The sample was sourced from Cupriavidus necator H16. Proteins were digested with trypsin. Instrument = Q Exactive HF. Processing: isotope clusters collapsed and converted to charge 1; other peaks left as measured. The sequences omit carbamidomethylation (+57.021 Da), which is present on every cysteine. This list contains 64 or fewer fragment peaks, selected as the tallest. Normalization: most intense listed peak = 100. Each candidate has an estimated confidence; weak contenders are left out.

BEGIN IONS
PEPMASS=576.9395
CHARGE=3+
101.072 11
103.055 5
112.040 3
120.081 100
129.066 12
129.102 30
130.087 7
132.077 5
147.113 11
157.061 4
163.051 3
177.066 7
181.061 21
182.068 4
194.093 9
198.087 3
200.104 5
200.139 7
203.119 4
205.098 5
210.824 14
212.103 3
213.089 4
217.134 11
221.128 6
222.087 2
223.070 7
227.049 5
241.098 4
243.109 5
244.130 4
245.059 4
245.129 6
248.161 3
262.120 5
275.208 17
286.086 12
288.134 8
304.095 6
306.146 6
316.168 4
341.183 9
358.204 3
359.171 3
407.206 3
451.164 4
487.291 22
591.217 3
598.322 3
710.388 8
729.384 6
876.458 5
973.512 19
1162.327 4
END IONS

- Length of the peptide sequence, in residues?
  Residue count: 14.

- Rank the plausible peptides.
  (+42.01)-NM(+15.99)FGTFPFNQPDKK
Posterior probability: 0.90

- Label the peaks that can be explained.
  101.07 → immonium Q
120.08 → immonium F
129.07 → a1
129.10 → y1-18
130.09 → y1-17
147.11 → y1
157.06 → b1
205.10 → FG internal
213.09 → PD internal
217.13 → FP-28 internal
243.11 → NQ internal
244.13 → DK internal
245.13 → FP internal
262.12 → FN internal
275.21 → y2
286.09 → b2-18
288.13 → FGT-18 internal
304.10 → b2
306.15 → FGT internal
341.18 → PDK internal
359.17 → PFN internal
451.16 → b3
487.29 → y4
591.22 → b5-18
598.32 → y5-17
729.38 → y6
876.46 → y7
973.51 → y8

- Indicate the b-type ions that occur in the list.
  b1, b2 and b3.

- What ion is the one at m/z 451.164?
  The peak at m/z 451.164 is the ion b3, which here means the first 3 residues (NMF), charge 1+.

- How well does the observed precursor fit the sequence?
  From the calculated m/z, 576.9399, an error of -0.6 ppm follows.